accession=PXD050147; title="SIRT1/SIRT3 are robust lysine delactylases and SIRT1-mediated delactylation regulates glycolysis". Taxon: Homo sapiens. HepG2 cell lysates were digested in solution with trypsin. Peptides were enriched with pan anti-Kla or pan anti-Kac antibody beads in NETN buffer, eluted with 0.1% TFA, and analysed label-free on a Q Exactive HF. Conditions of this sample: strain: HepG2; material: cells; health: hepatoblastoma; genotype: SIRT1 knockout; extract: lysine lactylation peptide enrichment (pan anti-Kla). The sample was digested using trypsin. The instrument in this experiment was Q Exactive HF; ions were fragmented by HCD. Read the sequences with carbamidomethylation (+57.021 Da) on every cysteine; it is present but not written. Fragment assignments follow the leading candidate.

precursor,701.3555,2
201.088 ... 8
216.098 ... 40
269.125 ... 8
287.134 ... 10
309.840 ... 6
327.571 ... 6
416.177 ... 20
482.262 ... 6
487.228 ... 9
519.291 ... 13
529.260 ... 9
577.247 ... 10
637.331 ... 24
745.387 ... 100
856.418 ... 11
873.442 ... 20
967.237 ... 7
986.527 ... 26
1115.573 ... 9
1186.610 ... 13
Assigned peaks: 519.291 y4, 745.387 y6 +PE, 873.442 y7 +Q, 986.527 y8 +L, 1115.573 y9 +E, 1186.610 y10 +A, 216.098 b2 +NT, 287.134 b3 +A, 416.177 b4 +E, 529.260 b5 +L, 856.418 y7-NH3, 269.125 b3-H2O, 201.088 internal AE
Ranking:
- NTAELQPESGK(lac)R: 75%
- another sequence or form: 25%
Observed mass: 1400.696 Da